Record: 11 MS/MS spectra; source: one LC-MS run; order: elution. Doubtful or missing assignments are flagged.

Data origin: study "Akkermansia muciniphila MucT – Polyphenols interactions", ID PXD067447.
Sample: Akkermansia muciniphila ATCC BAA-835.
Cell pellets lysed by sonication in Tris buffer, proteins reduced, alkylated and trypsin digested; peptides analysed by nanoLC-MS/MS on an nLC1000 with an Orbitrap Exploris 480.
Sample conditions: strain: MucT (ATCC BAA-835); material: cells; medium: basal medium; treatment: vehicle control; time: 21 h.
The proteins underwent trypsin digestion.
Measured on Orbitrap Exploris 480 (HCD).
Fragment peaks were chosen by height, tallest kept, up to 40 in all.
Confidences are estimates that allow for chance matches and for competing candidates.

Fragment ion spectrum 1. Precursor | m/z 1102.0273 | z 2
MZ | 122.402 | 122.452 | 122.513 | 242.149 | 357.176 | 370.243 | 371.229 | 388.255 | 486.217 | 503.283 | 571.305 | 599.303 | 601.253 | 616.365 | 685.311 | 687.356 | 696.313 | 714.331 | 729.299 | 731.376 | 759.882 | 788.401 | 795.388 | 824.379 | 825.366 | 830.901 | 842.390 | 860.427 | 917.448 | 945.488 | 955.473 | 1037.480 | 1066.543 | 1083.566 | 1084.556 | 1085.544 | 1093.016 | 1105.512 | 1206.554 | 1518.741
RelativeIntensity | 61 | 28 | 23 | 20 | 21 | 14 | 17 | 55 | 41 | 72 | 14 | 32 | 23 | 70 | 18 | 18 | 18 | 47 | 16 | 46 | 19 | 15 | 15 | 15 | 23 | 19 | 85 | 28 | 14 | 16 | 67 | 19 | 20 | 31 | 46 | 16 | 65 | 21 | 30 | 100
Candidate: IGQEDAAPSKTGMETPAC[+71.0371]GLR
Probability: 35%
Interpreted peaks:
1518.741  y14
1093.016  parent-H2O++
1206.554  y11
1105.512  y10
830.901  y16++
759.882  y14++
685.311  b7
687.356  y6
788.401  y7
795.388  y15++
917.448  y8

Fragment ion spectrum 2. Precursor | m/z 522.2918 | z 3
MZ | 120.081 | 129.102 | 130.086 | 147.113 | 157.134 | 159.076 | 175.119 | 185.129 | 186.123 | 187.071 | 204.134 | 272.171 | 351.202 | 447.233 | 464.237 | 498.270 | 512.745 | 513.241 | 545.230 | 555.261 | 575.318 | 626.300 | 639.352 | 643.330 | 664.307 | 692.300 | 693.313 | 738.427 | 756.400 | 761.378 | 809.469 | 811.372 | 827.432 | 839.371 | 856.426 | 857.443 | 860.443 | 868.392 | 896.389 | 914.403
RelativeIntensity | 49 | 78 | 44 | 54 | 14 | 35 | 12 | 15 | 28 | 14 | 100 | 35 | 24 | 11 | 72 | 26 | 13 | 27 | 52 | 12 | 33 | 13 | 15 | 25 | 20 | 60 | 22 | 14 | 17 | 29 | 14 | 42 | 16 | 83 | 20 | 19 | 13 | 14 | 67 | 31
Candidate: ANSRPIVALN[-17.0265]VGSQR
Probability: 40%
Interpreted peaks:
756.400  y7
827.432  y8
639.352  b6
738.427  b7
809.469  b8
626.300  y6-NH3
175.119  y1
447.233  y4

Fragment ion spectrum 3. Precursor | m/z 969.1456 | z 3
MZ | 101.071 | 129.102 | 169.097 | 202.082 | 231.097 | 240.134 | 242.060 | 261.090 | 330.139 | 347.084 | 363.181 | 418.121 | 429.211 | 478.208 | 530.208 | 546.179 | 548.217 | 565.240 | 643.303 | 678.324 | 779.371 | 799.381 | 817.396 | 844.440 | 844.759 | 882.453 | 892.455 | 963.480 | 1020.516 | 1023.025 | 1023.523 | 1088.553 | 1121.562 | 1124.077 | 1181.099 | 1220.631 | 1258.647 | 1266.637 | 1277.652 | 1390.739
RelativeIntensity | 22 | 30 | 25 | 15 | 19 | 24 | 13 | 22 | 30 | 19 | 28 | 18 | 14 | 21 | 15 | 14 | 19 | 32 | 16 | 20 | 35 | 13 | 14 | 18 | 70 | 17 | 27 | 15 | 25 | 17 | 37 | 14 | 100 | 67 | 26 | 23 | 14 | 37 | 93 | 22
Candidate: MEIPFNQPHQHGPELDYIRDAIQR via the M+1 peak
Probability: 20%
Alternatives: MEIPFN[+0.9840]QPHQHGPELDYIRDAIQR (10%); MEIPFNQPHQ[+0.9840]HGPELDYIRDAIQR (10%); MEIPFNQ[+0.9840]PHQHGPELDYIRDAIQR (5%)
Interpreted peaks under the best match:
1023.523  y17++ iso1
101.071  immonium Q
261.090  b2
1023.025  y17++

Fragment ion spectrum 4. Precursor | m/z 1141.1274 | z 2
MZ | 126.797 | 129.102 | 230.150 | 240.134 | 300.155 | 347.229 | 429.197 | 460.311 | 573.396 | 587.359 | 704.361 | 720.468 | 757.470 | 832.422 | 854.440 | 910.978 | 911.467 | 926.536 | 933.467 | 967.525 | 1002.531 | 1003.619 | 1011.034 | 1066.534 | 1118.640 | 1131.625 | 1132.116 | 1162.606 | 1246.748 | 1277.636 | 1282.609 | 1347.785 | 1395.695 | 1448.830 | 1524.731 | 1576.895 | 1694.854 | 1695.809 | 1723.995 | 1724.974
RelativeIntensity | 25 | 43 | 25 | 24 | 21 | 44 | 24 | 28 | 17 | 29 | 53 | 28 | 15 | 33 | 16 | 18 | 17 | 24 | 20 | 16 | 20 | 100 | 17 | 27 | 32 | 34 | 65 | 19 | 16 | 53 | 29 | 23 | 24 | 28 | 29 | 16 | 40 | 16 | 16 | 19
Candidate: GEIEKFQTTKDPSVFLLSLK via the M+1 peak
Probability: 99%
Formula: C105H170N24O32
Matched intensity: 73%
Bonds covered: 13 of 19
Organism: Akkermansia muciniphila
Interpreted peaks:
1003.619  y9
1132.116  parent-NH3++
1277.636  b11
704.361  b6
347.229  y3
129.102  y1-H2O
1131.625  parent-H2O++
832.422  b7
1118.640  y10
1448.830  y13
720.468  y6
460.311  y4
230.150  internal TK
926.536  y16++
429.197  b4
1347.785  y12
300.155  b3
933.467  b8
1002.531  b18-NH3++
1162.606  b10
910.978  b16++
573.396  y5
1011.034  b18++
1246.748  y11
967.525  b17++
1576.895  y14
854.440  b15++

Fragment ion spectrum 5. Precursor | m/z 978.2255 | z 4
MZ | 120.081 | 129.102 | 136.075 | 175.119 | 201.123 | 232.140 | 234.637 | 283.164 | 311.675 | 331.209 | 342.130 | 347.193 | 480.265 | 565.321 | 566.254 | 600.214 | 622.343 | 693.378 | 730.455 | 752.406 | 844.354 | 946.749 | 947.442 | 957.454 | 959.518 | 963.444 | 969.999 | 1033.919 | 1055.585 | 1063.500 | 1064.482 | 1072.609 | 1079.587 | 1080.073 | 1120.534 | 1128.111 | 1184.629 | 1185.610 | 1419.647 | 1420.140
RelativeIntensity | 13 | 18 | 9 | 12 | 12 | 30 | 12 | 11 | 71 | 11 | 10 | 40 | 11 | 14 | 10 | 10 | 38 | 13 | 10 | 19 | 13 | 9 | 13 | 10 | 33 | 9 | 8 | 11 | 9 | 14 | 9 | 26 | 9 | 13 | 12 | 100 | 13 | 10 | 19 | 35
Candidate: FKIDLLNDIPEDEEISLYRNGDFTDLC[+47.9847]AGPHVGR
Probability: 40%
Interpreted peaks:
311.675  y6++
347.193  y7++
622.343  y6
1420.140  y25++ iso1
959.518  b8
232.140  y2
1072.609  b9
1419.647  y25++
1063.500  y19++
565.321  y5
120.081  immonium F
693.378  y7
234.637  y4++
175.119  y1
201.123  internal IS
331.209  y3
283.164  y5++
480.265  b8++
730.455  b6
957.454  y9
342.130  internal PED
600.214  internal PEDEE
136.075  immonium Y
1055.585  b9-NH3

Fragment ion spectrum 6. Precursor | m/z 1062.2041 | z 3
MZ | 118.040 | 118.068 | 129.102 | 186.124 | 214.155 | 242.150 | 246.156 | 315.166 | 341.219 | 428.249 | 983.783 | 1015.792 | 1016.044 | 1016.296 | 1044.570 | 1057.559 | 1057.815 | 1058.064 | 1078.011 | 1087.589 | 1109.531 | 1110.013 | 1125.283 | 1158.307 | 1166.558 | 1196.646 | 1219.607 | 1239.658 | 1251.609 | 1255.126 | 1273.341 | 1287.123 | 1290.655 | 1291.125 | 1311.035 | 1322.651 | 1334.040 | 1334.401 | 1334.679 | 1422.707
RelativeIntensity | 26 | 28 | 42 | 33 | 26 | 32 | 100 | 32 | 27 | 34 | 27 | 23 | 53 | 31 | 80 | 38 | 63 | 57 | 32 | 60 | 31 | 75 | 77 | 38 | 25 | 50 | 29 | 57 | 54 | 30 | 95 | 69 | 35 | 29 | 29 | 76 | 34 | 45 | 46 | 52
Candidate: QLVSIAAGLIPFLEHDDAN[+0.9840]RALM[+15.9949]GSNMQR
Probability: 35%
Alternatives: QLVSIAAGLIPFLEHDDAN[+0.9840]RALMGSNM[+15.9949]QR (15%); QLVSIAAGLIPFLEHDDANRALM[+15.9949]GSN[+0.9840]MQR (15%); QLVSIAAGLIPFLEHDDANRALM[+15.9949]GSNMQ[+0.9840]R (15%)
Positional isomers that this scan does not fully resolve.
Interpreted peaks under the best match:
1322.651  y24++
1110.013  y19++
1287.123  y23++
1251.609  y22++
1422.707  y26++
1290.655  y24-CH4SO++
428.249  b4
242.150  b2
1078.011  y19-CH4SO++
1255.126  y23-CH4SO++
1219.607  y22-CH4SO++
341.219  b3
214.155  a2
1166.558  y20++

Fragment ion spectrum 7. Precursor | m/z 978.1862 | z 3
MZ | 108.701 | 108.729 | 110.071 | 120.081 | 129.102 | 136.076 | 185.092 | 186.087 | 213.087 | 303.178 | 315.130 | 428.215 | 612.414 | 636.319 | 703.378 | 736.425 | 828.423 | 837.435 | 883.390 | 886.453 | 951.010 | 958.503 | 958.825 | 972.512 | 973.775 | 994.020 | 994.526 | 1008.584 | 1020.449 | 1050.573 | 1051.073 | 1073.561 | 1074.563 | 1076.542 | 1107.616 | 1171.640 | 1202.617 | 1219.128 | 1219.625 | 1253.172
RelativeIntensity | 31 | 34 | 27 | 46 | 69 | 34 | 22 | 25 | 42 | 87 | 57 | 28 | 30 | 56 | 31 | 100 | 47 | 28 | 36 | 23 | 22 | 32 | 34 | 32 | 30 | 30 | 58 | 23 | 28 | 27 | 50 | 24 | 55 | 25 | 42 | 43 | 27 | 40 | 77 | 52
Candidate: ANELYQLISKVGAETIQ[+0.9840]EQIKESSPR
Probability: 75%
Alternatives: ANELYQLISKVGAETIQEQ[+0.9840]IKESSPR (15%)
Organism: Akkermansia muciniphila
Interpreted peaks under the best match:
994.526  y18++
315.130  b3
1253.172  y22++
1051.073  y19++
828.423  y15-H2O++
1171.640  y21++
1107.616  y20++
136.076  immonium Y
972.512  parent-NH3+++
703.378  y6
837.435  y15++
428.215  b4
1202.617  y10
186.087  b2
1073.561  y9
951.010  y17++

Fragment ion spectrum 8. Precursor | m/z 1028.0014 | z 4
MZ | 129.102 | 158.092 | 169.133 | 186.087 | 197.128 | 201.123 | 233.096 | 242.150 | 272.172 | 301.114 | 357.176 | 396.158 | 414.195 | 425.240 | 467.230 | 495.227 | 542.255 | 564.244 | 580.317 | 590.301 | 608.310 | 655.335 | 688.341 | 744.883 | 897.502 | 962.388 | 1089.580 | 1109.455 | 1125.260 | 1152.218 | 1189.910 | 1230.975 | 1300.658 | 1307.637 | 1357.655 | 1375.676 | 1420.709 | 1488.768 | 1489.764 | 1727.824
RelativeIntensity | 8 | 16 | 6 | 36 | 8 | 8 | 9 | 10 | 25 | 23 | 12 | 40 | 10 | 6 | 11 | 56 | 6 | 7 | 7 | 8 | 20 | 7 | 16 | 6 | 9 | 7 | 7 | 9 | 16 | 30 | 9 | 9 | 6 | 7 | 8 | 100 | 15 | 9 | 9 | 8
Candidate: NADIQLPVVEM[+15.9949]SVDSACKAAEEGFST[-18.0106]CLINKALVAGADCK
Probability: 5%
Alternatives: NADIQLPVVEM[+15.9949]S[-18.0106]VDSACKAAEEGFSTCLINKALVAGADCK (5%); NADIQLPVVEM[+15.9949]SVDSACKAAEEGFS[-18.0106]TCLINKALVAGADCK (5%); NADIQLPVVEM[+15.9949]SVDS[-18.0106]ACKAAEEGFSTCLINKALVAGADCK (5%)
Positional isomers that this scan does not fully resolve.
Interpreted peaks under the best match:
186.087  b2
1152.218  y34+++
301.114  b3
158.092  a2
357.176  internal DIQ
414.195  b4
1189.910  y35+++
233.096  y2-NH3
1727.824  y34++
129.102  y1-H2O
655.335  b6
564.244  y6
1089.580  y11
542.255  b5
425.240  internal PVVE

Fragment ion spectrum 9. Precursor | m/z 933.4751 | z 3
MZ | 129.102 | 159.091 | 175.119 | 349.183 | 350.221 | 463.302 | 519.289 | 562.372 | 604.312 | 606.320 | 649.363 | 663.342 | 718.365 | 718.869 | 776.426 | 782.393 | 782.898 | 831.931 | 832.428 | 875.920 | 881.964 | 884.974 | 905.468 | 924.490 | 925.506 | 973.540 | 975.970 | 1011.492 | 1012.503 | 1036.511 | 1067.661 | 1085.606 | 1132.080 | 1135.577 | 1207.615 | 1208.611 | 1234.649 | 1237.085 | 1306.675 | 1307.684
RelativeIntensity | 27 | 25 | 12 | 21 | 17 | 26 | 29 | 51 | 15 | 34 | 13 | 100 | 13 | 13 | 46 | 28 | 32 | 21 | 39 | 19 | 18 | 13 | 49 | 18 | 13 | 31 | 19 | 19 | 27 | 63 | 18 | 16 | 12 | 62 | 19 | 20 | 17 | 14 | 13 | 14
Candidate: IVHLVPSMESGGVEQVVMELGSGLSSR via the M+1 peak
Probability: 65%
Alternatives: IVHLVPSMESGGVEQ[+0.9840]VVMELGSGLSSR (20%)
The extra dalton could be deamidation or an isotope peak.
Organism: Akkermansia muciniphila
Interpreted peaks under the best match:
663.342  y7
1036.511  y10
1135.577  y11
562.372  b5
905.468  y9
776.426  y8
832.428  b16++ iso1
606.320  y6
782.898  b15++ iso1
519.289  y5
782.393  b15++
463.302  b4
831.931  b16++
349.183  y3
1208.611  b12 iso1
1207.615  b12
1234.649  y12
350.221  b3
604.312  b12++
1307.684  b13 iso1
718.869  b14++ iso1
1306.675  b13
718.365  b14++
175.119  y1

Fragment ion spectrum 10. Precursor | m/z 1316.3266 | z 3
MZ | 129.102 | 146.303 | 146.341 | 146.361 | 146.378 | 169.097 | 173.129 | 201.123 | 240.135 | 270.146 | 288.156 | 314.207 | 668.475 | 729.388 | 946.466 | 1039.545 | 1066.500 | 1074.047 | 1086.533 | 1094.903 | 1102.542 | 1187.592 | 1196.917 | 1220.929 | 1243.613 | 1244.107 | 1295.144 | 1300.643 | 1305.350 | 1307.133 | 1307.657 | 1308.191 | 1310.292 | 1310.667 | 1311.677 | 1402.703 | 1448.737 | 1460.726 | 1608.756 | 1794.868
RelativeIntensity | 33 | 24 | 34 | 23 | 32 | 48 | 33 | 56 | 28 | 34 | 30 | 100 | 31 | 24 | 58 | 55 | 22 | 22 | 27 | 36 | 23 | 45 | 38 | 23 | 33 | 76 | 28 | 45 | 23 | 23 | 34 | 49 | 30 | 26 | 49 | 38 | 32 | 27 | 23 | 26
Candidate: SSLAPDSKEEVGFLPEN[+0.9840]PYFYKFLTGAETVSFYGR
Probability: 50%
Alternatives: SSLAPDSKEEVGFLPENPYFYKFLTGAETVSFYGR via the M+1 peak (10%)
The extra dalton could be deamidation or an isotope peak.
Interpreted peaks under the best match:
1244.107  y21++
1187.592  y11
1300.643  y12
1402.703  y24++
270.146  b3-H2O
1310.292  parent-H2O+++
288.156  b3
1086.533  y10
1460.726  b14
1794.868  y31++

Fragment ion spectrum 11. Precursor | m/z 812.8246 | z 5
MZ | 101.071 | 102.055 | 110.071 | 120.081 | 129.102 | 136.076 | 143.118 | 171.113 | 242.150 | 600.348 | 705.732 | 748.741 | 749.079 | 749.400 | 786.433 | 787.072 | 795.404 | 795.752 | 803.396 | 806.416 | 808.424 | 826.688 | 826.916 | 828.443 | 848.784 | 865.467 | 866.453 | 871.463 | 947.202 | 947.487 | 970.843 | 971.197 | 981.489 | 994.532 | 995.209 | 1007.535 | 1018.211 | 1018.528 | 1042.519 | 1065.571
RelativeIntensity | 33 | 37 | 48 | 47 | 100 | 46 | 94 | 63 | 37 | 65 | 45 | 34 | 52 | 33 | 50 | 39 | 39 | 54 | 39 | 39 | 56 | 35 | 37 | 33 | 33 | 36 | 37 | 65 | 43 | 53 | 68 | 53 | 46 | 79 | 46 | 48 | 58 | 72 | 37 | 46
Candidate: no confident match